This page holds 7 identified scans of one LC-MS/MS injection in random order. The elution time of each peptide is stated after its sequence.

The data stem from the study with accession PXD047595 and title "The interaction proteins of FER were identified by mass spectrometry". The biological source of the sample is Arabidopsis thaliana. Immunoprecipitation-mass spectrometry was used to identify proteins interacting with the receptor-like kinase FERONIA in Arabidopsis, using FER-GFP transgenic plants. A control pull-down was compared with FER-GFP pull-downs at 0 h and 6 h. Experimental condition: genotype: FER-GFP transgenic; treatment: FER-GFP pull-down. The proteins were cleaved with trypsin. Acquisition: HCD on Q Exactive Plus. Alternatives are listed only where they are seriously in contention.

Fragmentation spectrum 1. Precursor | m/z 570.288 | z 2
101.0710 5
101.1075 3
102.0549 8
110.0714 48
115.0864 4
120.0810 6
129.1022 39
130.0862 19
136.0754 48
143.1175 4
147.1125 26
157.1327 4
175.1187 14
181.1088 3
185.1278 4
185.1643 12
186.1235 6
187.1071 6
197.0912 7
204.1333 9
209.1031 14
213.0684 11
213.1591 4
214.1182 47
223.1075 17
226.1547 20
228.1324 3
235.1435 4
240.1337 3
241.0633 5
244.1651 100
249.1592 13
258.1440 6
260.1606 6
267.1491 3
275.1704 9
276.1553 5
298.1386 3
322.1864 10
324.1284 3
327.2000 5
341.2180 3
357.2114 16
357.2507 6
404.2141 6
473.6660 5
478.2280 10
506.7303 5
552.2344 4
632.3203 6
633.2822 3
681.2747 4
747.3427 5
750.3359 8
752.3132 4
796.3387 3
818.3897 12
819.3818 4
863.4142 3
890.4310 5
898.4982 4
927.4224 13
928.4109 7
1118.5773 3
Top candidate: LAHADIDEAGK (prob. 0.99)
Explained peaks:
imm K	101.1075
imm E	102.0549
imm H	110.0714
y1-18	129.1022
y1-17	130.0862
y1	147.1125
a2	157.1327
b2	185.1278
y2-18	186.1235
y2-17	187.1071
y2	204.1333
y3-17	258.1440
y3	275.1704
b3	322.1864
internal HAD	324.1284
y4	404.2141
y9^2+	478.2280
y6	632.3203
y7	747.3427
y8	818.3897
tR = 34.7 min

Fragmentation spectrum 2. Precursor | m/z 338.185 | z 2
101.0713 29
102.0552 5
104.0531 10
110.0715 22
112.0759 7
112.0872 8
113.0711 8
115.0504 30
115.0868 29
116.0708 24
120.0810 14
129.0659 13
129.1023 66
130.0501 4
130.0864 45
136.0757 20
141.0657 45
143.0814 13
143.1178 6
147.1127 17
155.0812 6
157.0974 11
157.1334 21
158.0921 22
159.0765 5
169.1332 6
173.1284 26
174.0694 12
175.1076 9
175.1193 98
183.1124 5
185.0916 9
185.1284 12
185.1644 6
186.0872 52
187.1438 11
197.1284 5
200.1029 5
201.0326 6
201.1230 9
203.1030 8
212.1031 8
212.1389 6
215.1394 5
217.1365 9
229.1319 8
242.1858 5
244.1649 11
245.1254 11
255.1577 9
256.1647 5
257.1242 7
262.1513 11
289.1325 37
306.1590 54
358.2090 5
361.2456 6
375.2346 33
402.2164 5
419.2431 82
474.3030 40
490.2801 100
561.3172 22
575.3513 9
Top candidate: GGAAIMR (prob. 0.98)
Explained peaks:
internal GA-28	101.0713
imm M	104.0531
imm R-17	112.0872
b2	115.0504
internal AA-28	115.0868
internal GA	129.0659
internal AA	143.0814
internal AI-28	157.1334
a3	158.0921
y1	175.1193
internal AI	185.1284
b3	186.0872
internal GAA	200.1029
internal AAI	256.1647
b4	257.1242
y2-17	289.1325
y2	306.1590
y3-17	402.2164
y3	419.2431
y4	490.2801
y5	561.3172
tR = 29.8 min

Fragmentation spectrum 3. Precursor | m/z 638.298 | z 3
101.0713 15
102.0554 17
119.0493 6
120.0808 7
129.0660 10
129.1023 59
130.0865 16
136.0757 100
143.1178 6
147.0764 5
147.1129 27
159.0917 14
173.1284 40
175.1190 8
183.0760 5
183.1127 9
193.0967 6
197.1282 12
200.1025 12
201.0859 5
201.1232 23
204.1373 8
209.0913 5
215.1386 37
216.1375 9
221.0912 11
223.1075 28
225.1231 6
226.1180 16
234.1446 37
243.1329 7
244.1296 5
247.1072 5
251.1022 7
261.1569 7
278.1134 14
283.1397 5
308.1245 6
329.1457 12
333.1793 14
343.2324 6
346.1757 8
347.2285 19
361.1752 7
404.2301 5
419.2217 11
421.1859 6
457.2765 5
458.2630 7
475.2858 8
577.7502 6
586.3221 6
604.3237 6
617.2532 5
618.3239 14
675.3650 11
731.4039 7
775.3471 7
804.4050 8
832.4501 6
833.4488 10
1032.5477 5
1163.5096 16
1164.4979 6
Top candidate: ISYGSNKDDEEAEQLSK (prob. 0.99)
Explained peaks:
imm Q	101.0713
imm E	102.0554
y1-18	129.1023
y1-17	130.0865
imm Y	136.0757
y1	147.1129
a2	173.1284
internal EA-18	183.0760
b2-18	183.1127
internal YG-28	193.0967
internal EA	201.0859
b2	201.1232
y2-18	216.1375
internal YG	221.0912
internal SY-28	223.1075
y2	234.1446
internal KD	244.1296
internal SY	251.1022
internal SYG	308.1245
internal AEQ	329.1457
b3-18	346.1757
y3	347.2285
y4-18	457.2765
y4-17	458.2630
y4	475.2858
y5-18	586.3221
y5	604.3237
y6	675.3650
y14^2+	775.3471
y7	804.4050
y10	1163.5096
tR = 51.6 min

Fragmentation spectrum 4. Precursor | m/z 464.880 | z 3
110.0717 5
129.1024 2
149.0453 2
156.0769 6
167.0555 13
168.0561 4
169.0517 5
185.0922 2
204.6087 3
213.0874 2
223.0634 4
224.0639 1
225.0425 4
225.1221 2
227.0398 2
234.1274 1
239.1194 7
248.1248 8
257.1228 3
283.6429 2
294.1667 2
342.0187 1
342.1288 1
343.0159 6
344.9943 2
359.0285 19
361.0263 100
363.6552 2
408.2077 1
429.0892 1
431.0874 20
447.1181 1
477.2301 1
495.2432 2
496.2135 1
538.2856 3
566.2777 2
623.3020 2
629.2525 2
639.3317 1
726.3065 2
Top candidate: RHNSATPDEQTH (prob. 0.99)
Explained peaks:
imm H	110.0717
y1	156.0769
b3^2+	204.6087
b4-18^2+	239.1194
b4^2+	248.1248
y2	257.1228
b5^2+	283.6429
b2	294.1667
y6^2+	363.6552
b3	408.2077
b4-18	477.2301
b4	495.2432
y4-18	496.2135
a5	538.2856
b5	566.2777
y5	629.2525
y6	726.3065
tR = 17.4 min

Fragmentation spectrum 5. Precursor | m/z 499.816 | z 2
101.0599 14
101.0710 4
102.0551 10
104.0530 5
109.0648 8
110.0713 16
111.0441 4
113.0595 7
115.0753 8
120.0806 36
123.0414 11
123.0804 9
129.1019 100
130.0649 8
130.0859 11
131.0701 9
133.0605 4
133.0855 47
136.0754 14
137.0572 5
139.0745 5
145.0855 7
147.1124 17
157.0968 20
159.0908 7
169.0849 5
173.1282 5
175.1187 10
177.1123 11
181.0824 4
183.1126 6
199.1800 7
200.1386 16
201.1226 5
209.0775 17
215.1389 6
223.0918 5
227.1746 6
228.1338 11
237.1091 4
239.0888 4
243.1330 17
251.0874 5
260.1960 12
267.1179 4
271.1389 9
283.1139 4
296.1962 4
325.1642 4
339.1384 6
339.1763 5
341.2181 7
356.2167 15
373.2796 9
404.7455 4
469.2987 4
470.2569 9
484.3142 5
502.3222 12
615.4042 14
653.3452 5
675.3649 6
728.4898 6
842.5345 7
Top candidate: GVNLIELLK (prob. 0.99)
Explained peaks:
imm E	102.0551
a2	129.1019
y1-17	130.0859
y1	147.1124
b2	157.0968
y2	260.1960
b3	271.1389
internal NLI	341.2181
internal LIE	356.2167
y3	373.2796
internal LIEL	469.2987
internal NLIE	470.2569
y4-18	484.3142
y4	502.3222
y5	615.4042
y6	728.4898
y7	842.5345
tR = 75.8 min

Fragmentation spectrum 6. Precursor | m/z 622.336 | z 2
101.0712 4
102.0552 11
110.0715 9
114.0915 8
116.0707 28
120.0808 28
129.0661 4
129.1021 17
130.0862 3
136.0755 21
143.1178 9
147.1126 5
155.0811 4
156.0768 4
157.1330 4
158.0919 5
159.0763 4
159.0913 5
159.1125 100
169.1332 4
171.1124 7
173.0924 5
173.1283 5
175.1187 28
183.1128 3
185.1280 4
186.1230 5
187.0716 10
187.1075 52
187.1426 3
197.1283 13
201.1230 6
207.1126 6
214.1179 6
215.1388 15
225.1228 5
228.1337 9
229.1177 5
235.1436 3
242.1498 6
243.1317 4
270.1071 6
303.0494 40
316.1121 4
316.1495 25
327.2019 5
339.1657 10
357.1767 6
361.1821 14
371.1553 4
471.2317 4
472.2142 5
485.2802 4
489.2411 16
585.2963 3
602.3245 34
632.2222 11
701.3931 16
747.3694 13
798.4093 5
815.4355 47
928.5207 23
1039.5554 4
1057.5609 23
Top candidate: SVEINVLQGER (prob. 0.99)
Explained peaks:
imm Q	101.0712
imm E	102.0552
y1-17	158.0919
internal GE-28	159.0763
a2	159.1125
y1	175.1187
internal NV-28	186.1230
internal GE	187.0716
b2	187.1075
internal VE-28	201.1230
internal NV	214.1179
internal EI-28	215.1388
internal EI-18	225.1228
internal IN	228.1337
internal VE	229.1177
internal LQ	242.1498
internal EI	243.1317
b3	316.1495
internal INV	327.2019
internal EIN-18	339.1657
internal EIN	357.1767
y3	361.1821
y4-18	471.2317
y4-17	472.2142
y4	489.2411
y5-17	585.2963
y5	602.3245
y6	701.3931
y7-17	798.4093
y7	815.4355
y8	928.5207
y9-18	1039.5554
y9	1057.5609
tR = 69.7 min

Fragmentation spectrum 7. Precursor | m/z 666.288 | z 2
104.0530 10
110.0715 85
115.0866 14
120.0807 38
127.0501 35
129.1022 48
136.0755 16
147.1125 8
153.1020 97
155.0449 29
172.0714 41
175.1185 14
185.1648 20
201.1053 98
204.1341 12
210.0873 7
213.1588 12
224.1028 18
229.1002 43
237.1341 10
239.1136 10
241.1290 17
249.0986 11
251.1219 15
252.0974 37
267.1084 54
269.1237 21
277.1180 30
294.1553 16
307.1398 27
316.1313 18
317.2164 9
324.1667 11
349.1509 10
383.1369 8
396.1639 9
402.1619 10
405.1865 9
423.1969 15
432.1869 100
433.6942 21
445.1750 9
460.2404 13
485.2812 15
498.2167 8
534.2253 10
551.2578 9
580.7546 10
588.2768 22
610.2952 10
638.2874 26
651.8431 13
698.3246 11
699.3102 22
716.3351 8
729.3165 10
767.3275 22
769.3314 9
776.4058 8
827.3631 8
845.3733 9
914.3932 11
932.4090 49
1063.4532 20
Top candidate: GNPMSEQGVHEF (prob. 0.99)
Explained peaks:
imm M	104.0530
imm H	110.0715
imm F	120.0807
b2-17	155.0449
b2	172.0714
internal PM-28	201.1053
internal PM	229.1002
internal VH	237.1341
internal HE-28	239.1136
a3	241.1290
internal HE-18	249.0986
b3-17	252.0974
internal HE	267.1084
b3	269.1237
y2-18	277.1180
internal GVH	294.1553
internal PMS	316.1313
b4-17	383.1369
internal SEQG	402.1619
y7^2+	423.1969
y3	432.1869
internal PMSE	445.1750
y10^2+	580.7546
y5	588.2768
y6-18	698.3246
y6-17	699.3102
y6	716.3351
y7-18	827.3631
y7	845.3733
y8-18	914.3932
y8	932.4090
y9	1063.4532
tR = 64.8 min